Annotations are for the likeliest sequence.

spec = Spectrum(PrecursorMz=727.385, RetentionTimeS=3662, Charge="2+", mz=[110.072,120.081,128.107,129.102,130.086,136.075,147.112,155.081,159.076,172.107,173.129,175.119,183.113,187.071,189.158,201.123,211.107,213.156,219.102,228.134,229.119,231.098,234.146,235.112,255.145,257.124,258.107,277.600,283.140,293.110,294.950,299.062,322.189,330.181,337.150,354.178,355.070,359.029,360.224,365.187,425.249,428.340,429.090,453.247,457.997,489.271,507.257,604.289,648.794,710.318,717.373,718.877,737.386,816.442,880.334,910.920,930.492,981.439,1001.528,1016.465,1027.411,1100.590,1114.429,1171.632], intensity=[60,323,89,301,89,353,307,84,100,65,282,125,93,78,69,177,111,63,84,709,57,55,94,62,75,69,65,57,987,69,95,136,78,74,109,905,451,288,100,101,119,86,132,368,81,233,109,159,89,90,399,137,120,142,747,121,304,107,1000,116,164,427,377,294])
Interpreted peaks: {"1001.53": "y9+", "283.14": "b3+", "354.18": "b4+", "1100.59": "y10+", "717.37": "y6+", "453.25": "b5+", "147.11": "y1+", "930.49": "y8+", "129.10": "y1-H2O+", "1171.63": "y11+", "489.27": "y4+", "201.12": "internal-ID-CO", "604.29": "y5+", "816.44": "y7+", "718.88": "p-NH3++", "737.39": "b8+", "425.25": "a5+", "507.26": "b6-NH3+", "337.15": "b4-NH3+", "360.22": "y3+", "130.09": "y1-NH3+", "155.08": "b2+", "255.15": "a3+", "257.12": "internal-GQA", "229.12": "internal-ID"}
Call: PGQAVANVIDENVK
Certainty: very high
Mods: none
Elemental formula: C62H104N18O22
Calculated mass: 1452.7573 Da
Bonds covered: 11 of 13
Protein: Interleukin-1 receptor-like 2 (IL1RL2, Q9HB29)
Position in protein: 430-443
Neutral mass: 1452.755 Da
Residues the ladder does not order: P1-G2, N12-V13

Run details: Species of origin: Homo sapiens. The experiment used HCD for fragmentation.